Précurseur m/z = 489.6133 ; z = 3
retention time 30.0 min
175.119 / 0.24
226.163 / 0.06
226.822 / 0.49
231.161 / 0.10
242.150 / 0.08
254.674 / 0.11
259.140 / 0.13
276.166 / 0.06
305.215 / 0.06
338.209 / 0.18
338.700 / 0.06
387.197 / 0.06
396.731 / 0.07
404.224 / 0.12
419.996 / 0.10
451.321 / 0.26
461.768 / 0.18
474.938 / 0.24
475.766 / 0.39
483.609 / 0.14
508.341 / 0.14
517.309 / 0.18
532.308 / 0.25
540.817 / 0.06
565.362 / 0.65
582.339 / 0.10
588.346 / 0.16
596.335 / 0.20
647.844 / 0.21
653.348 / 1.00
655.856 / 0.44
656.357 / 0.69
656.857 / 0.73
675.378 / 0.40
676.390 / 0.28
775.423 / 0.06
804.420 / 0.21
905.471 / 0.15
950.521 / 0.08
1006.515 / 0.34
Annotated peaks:
175.119 y1
276.166 y2
404.224 y3
517.309 y4
588.346 y5
675.378 y6
804.420 y7
905.471 y8
1006.515 y9
231.161 b1++
396.731 b4++
950.521 b6
475.766 b6++
532.308 b7++
596.335 b8++
259.140 y2-NH3
387.197 y3-NH3
775.423 b4-NH3
483.609 precursor-H2O+++
305.215 intact tag
Putative IDs:
  (tmtpro)-RTTESALQTR [99%]
Monoisotopic mass: 1465.8173 Da; Bonds covered: 9 of 9; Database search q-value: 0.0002; Protein match: HTTM domain-containing protein (Bd2868, Q6MJB3); Position in protein: 354-363; Stretches of unproven order: none

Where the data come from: organism=Bdellovibrio bacteriovorus HD100. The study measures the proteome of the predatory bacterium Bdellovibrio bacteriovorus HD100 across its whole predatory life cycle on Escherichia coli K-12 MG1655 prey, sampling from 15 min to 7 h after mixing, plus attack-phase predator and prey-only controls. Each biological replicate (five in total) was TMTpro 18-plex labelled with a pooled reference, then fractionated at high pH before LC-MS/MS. Sample conditions: strain: HD100 and K-12 MG1655; material: cell pellet; genotype: wild type; medium: Ca/HEPES buffer. The peptides result from digestion with trypsin. The mass spectrometer used for acquisition was Orbitrap Fusion Lumos.